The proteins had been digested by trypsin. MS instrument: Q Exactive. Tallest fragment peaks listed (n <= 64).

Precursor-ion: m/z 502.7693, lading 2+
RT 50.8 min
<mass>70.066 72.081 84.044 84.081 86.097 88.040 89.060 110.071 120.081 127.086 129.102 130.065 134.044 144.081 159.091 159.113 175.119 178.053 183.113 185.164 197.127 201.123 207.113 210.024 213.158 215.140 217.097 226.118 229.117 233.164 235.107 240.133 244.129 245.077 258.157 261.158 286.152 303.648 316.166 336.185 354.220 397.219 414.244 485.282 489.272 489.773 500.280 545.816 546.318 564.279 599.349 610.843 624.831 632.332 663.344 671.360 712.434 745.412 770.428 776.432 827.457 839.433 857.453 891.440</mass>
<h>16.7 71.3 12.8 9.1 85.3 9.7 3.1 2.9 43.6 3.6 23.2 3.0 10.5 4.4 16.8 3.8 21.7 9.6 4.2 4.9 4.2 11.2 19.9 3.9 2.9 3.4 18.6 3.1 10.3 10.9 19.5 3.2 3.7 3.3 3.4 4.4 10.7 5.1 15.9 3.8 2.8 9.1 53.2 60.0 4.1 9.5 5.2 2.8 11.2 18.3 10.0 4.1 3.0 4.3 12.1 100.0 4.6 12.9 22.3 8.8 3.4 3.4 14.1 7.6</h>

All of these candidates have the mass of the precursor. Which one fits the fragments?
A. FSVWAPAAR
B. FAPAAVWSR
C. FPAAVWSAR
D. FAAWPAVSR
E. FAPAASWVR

Candidate A: FSVWAPAAR. The number of matched b and y ions is 8 for A, 3 for B, 3 for C, 2 for D and 3 for E.

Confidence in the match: firm
Marked peaks: 70.066 = Imm-P, 72.081 = Imm-V, 120.081 = Imm-F, 159.091 = Imm-W, 175.119 = y1, 207.113 = a2, 217.097 = b2-18, 235.107 = b2, 240.133 = int. APA, 258.157 = int. VW-28, 286.152 = int. VW, 316.166 = b3-18, 336.185 = y6^2+, 397.219 = y4-17, 414.244 = y4, 485.282 = y5, 671.360 = y6, 770.428 = y7, 857.453 = y8